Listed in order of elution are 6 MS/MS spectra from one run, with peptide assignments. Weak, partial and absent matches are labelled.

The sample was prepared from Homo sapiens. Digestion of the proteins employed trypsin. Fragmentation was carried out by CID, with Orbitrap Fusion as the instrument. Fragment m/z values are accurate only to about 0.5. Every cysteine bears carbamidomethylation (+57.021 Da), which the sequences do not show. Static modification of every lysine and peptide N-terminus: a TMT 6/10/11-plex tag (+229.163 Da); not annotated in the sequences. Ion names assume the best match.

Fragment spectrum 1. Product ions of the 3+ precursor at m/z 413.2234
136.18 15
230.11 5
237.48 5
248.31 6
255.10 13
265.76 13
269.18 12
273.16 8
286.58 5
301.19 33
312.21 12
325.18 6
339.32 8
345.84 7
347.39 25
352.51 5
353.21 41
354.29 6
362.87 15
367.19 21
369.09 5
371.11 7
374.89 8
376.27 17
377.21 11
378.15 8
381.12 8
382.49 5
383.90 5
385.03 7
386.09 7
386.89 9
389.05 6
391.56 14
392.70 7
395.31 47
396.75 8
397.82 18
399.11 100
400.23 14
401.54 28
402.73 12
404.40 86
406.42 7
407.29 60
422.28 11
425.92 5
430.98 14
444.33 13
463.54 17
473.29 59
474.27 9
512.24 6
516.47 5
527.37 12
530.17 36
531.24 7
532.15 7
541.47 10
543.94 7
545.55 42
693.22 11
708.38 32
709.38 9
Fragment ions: 136.18 = imm Y | 265.76 = y4^2 or y6^3 | 312.21 = y2 | 347.39 = y5^2 | 381.12 = y3-H2O | 397.82 = y6^2 | 399.11 = y3 | 400.23 = y3+i | 407.29 = prec-H2O^3 | 444.33 = b2 | 527.37 = b3-H2O | 530.17 = y4 | 531.24 = y4+i | 545.55 = b3 | 693.22 = y5 | 708.38 = b4 | 709.38 = b4+i
Top candidate: TLTYMSHR (firm, 99%)
Calculated mass: 1236.6488 Da
Cleavages seen: 5 of 7

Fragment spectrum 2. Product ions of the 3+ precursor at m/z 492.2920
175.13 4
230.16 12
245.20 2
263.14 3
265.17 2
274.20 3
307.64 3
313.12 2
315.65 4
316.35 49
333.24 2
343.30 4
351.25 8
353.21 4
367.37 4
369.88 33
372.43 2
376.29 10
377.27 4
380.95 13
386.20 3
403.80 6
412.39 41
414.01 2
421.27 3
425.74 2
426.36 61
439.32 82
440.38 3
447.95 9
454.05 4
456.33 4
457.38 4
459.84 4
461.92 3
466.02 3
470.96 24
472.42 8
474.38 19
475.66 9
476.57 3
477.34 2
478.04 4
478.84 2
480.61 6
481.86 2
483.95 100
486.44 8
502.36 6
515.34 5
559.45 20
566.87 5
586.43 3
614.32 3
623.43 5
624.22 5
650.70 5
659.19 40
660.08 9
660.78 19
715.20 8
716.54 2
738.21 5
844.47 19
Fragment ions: 316.35 = y3^2 | 343.30 = b1 | 376.29 = y1 | 377.27 = y1+i | 380.95 = y4^2 | 472.42 = b2 or b6^2 | 486.44 = prec-H2O^3 | 502.36 = y6^2 | 566.87 = y7^2 | 586.43 = b3 | 715.20 = b4 | 844.47 = b5
Top candidate: IENEEVRK (firm, 98%)
Calculated mass: 1473.8557 Da
Cleavages seen: 6 of 7

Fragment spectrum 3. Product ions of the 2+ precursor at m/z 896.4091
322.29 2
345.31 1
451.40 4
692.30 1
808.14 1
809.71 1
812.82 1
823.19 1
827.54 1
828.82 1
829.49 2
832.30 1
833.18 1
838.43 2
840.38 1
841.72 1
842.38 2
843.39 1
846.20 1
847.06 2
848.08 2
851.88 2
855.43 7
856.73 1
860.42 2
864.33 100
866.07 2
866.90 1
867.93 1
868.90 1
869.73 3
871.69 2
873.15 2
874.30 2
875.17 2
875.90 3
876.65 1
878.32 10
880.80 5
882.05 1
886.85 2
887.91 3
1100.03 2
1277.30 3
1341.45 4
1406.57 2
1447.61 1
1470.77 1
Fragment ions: 451.40 = y3 | 875.17 = b6-H2O | 1341.45 = b10
Top candidate: DM[Oxidation]SISNTTMDEFR (good, 85%); something else (speculative, 15%)
Calculated mass: 1790.8018 Da
Cleavages seen: 1 of 12

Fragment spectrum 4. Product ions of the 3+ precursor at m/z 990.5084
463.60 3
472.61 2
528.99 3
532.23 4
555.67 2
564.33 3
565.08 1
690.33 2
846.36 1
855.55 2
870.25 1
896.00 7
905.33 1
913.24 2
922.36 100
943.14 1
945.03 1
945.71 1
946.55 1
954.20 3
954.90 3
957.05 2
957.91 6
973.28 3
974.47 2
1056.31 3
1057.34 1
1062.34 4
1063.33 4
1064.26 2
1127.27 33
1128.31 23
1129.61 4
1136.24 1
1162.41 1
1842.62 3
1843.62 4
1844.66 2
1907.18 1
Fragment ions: 564.33 = b10^2 | 922.36 = y17^2 | 957.91 = y18^2 | 973.28 = y9 | 974.47 = y9+i | 1056.31 = b9 | 1057.34 = b9+i | 1127.27 = b10 | 1128.31 = b10+i | 1842.62 = y17 | 1843.62 = y17+i
Top candidate: DASPANTGLAPPPTADQYPSVVLSTDR (tentative, 60%); something else (tentative, 40%)

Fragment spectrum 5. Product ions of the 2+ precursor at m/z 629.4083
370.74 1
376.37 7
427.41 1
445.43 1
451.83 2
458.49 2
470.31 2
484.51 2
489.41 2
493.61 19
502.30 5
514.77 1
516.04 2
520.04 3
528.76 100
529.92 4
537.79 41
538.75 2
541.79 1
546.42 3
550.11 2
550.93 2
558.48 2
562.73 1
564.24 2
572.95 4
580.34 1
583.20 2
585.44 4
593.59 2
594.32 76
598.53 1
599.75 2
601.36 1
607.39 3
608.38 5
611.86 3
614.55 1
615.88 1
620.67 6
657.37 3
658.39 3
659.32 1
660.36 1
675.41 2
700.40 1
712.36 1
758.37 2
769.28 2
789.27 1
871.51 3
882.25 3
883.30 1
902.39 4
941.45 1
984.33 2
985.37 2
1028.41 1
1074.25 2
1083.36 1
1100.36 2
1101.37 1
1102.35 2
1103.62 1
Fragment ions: 558.48 = b3 | 657.37 = b4 | 871.51 = b6
Top candidate: SQLVTLLVR (good, 90%)
Calculated mass: 1256.8019 Da
Cleavages seen: 3 of 8

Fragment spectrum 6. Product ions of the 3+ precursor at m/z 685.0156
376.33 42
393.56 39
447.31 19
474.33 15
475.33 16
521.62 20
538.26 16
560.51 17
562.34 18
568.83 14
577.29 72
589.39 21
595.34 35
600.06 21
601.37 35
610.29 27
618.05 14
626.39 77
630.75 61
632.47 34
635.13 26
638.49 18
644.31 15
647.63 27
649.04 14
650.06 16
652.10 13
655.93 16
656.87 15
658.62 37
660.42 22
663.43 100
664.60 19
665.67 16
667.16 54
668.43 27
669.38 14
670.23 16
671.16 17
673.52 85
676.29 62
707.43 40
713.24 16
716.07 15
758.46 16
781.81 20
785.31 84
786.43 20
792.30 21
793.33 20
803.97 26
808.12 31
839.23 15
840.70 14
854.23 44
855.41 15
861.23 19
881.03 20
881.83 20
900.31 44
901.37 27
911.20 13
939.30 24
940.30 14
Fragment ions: 393.56 = y7^2 | 474.33 = y4 | 577.29 = b7^2 | 589.39 = y5 | 673.52 = y12^2 | 707.43 = b3 | 785.31 = y7 | 786.43 = y7+i | 840.70 = b12^2 | 854.23 = b4 | 855.41 = b4+i | 900.31 = y8 | 901.37 = y8+i | 911.20 = b5
Top candidate: QYWFGNQDPVDTVVR (firm, 99%)
Calculated mass: 2052.0268 Da
Cleavages seen: 8 of 14